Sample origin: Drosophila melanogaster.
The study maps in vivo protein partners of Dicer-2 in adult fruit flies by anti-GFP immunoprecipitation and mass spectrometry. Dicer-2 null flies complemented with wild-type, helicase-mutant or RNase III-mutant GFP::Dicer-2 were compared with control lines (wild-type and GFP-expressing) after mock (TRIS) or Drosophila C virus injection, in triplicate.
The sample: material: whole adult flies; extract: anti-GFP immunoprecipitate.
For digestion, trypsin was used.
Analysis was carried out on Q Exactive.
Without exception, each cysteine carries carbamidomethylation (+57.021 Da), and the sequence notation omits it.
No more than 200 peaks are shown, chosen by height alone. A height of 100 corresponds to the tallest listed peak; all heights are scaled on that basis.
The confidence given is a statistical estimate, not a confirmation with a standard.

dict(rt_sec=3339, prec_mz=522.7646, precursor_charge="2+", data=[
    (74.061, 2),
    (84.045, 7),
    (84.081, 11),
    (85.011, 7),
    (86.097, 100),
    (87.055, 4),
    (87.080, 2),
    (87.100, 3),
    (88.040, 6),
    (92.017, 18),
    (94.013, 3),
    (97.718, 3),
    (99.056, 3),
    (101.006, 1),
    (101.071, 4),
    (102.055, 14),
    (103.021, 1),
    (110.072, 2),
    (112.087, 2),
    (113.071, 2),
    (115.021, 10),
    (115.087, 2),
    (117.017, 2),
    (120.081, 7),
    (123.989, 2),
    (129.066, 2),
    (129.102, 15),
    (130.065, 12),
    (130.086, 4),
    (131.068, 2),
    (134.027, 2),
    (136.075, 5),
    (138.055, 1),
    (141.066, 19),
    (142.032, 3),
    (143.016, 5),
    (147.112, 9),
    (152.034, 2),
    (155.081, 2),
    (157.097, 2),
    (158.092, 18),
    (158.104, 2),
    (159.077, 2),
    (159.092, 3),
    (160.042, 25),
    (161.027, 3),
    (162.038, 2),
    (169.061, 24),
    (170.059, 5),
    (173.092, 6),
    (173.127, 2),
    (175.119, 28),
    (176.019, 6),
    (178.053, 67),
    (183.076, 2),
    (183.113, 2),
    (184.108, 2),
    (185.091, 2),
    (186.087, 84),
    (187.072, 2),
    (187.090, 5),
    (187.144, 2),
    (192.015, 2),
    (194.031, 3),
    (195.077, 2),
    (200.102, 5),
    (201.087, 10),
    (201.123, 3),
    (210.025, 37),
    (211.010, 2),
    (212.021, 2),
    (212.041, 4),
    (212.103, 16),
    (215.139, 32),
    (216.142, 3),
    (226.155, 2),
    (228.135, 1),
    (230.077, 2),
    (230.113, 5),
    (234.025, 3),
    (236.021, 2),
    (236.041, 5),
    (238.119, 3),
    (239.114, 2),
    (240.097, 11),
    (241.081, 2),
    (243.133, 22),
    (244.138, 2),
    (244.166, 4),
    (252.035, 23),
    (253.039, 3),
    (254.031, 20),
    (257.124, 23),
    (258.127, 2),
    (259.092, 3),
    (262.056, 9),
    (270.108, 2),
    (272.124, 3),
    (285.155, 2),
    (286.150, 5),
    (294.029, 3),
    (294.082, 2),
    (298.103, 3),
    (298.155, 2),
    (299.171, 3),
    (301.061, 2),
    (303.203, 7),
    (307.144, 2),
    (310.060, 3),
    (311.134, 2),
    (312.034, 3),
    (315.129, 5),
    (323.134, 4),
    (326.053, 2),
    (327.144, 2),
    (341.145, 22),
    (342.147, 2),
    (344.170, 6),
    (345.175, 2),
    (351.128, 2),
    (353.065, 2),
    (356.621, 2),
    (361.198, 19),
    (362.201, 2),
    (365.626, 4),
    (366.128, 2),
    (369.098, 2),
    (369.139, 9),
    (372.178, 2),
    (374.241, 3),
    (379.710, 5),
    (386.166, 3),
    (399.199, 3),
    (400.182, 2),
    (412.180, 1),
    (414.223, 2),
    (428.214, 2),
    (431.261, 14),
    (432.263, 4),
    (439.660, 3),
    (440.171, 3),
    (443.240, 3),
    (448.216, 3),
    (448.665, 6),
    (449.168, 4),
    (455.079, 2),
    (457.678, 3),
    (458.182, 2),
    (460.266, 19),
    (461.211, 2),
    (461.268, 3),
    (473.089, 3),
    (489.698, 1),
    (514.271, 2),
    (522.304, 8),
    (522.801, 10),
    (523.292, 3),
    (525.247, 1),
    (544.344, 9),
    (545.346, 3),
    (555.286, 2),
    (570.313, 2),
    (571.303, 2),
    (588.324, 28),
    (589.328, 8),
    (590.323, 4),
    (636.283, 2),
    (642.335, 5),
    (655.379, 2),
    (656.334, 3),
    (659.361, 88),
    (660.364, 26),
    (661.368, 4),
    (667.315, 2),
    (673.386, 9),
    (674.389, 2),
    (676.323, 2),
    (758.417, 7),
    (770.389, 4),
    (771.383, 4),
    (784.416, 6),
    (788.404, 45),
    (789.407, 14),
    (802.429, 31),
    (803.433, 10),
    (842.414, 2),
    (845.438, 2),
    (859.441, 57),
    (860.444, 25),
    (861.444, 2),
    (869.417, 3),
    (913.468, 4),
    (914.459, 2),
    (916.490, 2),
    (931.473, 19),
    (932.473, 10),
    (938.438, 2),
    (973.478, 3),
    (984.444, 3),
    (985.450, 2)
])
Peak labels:
175.119,y1 +R
361.198,y2 +W
460.266,y3 +V
588.324,y4 +Q
659.361,y5 +A
788.404,y6 +E
859.441,y7 +A
973.478,y8 +N
186.087,b2 +AN
257.124,b3 +A
386.166,b4 +E
344.170,y2-NH3
443.240,y3-NH3
570.313,y4-H2O
571.303,y4-NH3
286.150,y4-NH3(2+)
642.335,y5-NH3
770.389,y6-H2O
842.414,y7-NH3
169.061,b2-NH3
239.114,b3-H2O
240.097,b3-NH3
369.139,b4-NH3
158.092,a2
272.124,int AEA
299.171,int AQV
315.129,int NAE
400.182,int AEAQ
428.214,int EAQV
84.045,imm E-H2O
87.055,imm N
101.071,imm Q
102.055,imm E
112.087,imm R-NH3
159.092,imm W
187.090,b2 iso1
258.127,b3 iso1
345.175,y2-NH3 iso1
362.201,y2 iso1
461.268,y3 iso1
589.328,y4 iso1
660.364,y5 iso1
661.368,y5 iso2
789.407,y6 iso1
860.444,y7 iso1
861.444,y7 iso2
Top hit: ANAEAQVWR 0.99
Mods: none
Error: -0.2 ppm
Cleavages seen: 8 of 8
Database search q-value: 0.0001